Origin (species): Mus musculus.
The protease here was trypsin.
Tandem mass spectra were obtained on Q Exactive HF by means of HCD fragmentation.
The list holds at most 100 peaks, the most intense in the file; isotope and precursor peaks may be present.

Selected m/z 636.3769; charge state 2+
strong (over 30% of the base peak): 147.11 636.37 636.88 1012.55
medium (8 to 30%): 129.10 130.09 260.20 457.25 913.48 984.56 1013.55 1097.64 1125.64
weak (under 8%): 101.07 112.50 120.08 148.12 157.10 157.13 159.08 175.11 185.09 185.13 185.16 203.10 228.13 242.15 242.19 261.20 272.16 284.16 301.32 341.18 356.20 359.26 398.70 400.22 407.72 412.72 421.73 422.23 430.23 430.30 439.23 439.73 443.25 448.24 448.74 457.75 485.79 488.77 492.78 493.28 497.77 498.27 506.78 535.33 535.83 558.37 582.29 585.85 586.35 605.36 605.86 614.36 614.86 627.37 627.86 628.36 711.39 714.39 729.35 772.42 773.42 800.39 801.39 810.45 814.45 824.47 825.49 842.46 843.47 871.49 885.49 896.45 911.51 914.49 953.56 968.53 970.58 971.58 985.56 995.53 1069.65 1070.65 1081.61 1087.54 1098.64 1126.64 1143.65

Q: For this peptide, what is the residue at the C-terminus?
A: That is lysine (K).

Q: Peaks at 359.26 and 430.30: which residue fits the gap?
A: The spacing comes out at 71.04. That corresponds to alanine (A), residue mass 71.04.

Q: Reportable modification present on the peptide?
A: The answer is no.

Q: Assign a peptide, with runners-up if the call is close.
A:
* TTVQQRGAAVIK [confident]

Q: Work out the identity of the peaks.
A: 636.37 prec++; 636.88 prec++ M+1; 1012.55 b10; 147.11 y1; 260.20 y2; 913.48 b9; 1125.64 b11; 129.10 y1-H2O; 130.09 y1-NH3; 1013.55 b10 M+1; 984.56 a10; 1097.64 a11; 457.25 b9++; 1126.64 b11 M+1; 914.49 b9 M+1; 203.10 b2; 448.24 b9-H2O++; 970.58 y9; 985.56 a10 M+1; 1098.64 a11 M+1; 535.33 y10++; 284.16 b3-H2O; 175.11 a2; 1069.65 y10; 457.75 b9++ M+1; 185.09 b2-H2O; 421.73 b8++; 627.86 prec-NH3++; 242.19 y2-H2O; 448.74 b9-H2O++ M+1; 506.78 b10++; 627.37 prec-H2O++; 359.26 y3; 585.85 y11++; 885.49 a9; 242.15 int AAV; 430.30 y4; 485.79 y9++; 535.83 y10++ M+1; 261.20 y2 M+1; 1070.65 y10 M+1; 971.58 y9 M+1; 228.13 int VQ; 101.07 imm. Q; 714.39 b6; 586.35 y11++ M+1; 497.77 b10-H2O++; 628.36 prec-NH3++ M+1; 412.72 b8-H2O++; 148.12 y1 M+1; 825.49 y8-NH3; 995.53 b10-NH3; 430.23 b4; 896.45 b9-NH3; 422.23 b8++ M+1